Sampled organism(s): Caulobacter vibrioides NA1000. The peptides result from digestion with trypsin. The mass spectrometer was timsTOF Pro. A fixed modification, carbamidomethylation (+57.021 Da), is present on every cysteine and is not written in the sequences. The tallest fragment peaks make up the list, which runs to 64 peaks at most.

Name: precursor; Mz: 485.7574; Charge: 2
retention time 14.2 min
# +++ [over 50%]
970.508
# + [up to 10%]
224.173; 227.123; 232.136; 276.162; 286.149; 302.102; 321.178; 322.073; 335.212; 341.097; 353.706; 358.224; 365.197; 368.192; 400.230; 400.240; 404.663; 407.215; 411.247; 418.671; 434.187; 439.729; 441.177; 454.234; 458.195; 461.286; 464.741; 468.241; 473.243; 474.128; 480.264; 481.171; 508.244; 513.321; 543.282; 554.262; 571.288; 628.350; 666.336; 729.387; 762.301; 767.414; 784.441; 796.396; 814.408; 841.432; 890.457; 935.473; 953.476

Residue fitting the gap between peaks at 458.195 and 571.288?
It works out to 113.093, which fits leucine or isoleucine (L/I) (residue mass 113.084).

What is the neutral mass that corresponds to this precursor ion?
First m/z − 1.00728, then × 2: 969.500 Da.

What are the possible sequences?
{"GEDRIPAGR": 0.99}

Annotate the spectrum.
[(400.230, "y4"), (513.321, "y5"), (335.212, "y6^2+"), (784.441, "y7"), (302.102, "b3"), (458.195, "b4"), (571.288, "b5"), (286.149, "b5^2+"), (796.396, "b8"), (767.414, "y7-NH3"), (441.177, "b4-NH3"), (554.262, "b5-NH3"), (970.508, "prec")]

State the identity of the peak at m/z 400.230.
That's y4 at m/z 400.230, in other words the last 4 residues (PAGR), charge 1+.